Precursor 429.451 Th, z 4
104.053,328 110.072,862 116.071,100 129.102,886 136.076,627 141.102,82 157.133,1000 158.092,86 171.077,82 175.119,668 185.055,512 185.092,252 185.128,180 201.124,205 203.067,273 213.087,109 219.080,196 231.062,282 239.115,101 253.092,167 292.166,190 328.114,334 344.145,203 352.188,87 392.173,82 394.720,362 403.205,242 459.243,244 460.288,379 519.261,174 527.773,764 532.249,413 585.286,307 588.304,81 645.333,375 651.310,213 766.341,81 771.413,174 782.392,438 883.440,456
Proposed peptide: ALDDMDHEGRDTLAR (99%)
Calculated monoisotopic mass: 1713.7740 Da; Bond coverage: 7 of 14; Precursor neutral mass: 1713.775 Da
Annotated peaks:
175.119: y1+ +R
460.288: y4+ +TLA
394.720: y7++ +GRD
459.243: y8++ +E
527.773: y9++ +H
352.188: y9+++
585.286: y10++ +D
185.128: b2+ +AL
158.092: y1-NH3+
771.413: y7-NH3+
519.261: y9-NH3++
157.133: a2+
203.067: int(DD-CO)
231.062: int(DD)
253.092: int(DH)
344.145: int(LDD)
104.053: imm(M)
110.072: imm(H)

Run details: Sampled organism(s): Homo sapiens. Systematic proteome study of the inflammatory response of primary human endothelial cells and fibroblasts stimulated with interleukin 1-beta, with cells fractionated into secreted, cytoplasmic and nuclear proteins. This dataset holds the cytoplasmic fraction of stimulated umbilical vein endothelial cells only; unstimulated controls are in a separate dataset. The sample: strain: HUVEC (primary human umbilical vein endothelial cells); material: endothelial cells; treatment: interleukin 1-beta; extract: cytoplasmic fraction; method: Q Exactive, data-dependent acquisition, label-free. Digestion enzyme: trypsin. Peptide fragmentation: HCD.